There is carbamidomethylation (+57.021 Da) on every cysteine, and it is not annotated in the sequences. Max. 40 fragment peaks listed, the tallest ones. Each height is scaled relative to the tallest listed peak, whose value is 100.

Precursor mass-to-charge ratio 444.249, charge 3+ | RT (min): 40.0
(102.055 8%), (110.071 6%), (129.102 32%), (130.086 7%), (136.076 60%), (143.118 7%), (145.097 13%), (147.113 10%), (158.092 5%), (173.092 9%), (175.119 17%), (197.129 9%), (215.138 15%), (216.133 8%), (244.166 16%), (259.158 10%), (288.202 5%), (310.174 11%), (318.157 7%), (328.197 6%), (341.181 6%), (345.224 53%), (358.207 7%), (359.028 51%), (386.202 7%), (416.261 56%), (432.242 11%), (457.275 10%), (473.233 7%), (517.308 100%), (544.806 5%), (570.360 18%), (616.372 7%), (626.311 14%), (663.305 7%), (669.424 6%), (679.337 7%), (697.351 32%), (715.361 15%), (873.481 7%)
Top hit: ELSKGEAVTAGLR [0.99]
PTMs: none
Theoretical neutral mass: 1329.7252 Da
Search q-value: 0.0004
Source protein: C-CAP/cofactor C-like domain-containing protein (AXG93_613s1030, A0A176VNS2)
Location: 309-321
Species: Marchantia polymorpha
Precursor neutral mass: 1329.725 Da
Ion assignments: 175.119 y1 | 288.202 y2 | 345.224 y3 | 416.261 y4 | 517.308 y5 | 259.158 y5 2+ | 616.372 y6 | 873.481 y9 | 544.806 y11 2+ | 715.361 b7 | 158.092 y1-NH3 | 328.197 y3-NH3 | 626.311 b6-H2O | 697.351 b7-H2O | 102.055 a1 | 215.138 a2 | 145.097 int. TA-CO | 173.092 int. TA | 216.133 int. SK | 386.202 int. KGEA

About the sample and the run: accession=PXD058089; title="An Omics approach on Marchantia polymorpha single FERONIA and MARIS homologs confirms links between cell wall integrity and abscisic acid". Origin (species): Marchantia polymorpha. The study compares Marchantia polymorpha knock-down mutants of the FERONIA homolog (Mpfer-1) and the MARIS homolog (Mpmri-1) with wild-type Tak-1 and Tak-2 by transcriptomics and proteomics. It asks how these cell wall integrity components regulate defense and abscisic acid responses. Sample details: run type: fraction series; material: thallus with rhizoids; pooled conditions: Tak-1, Tak-2, Mpfer-1, Mpmri-1; extract: strong cation exchange fractionation; fraction: SCX fraction 8. Proteolysis was carried out with trypsin. Recorded with HCD fragmentation (instrument: Q Exactive Plus).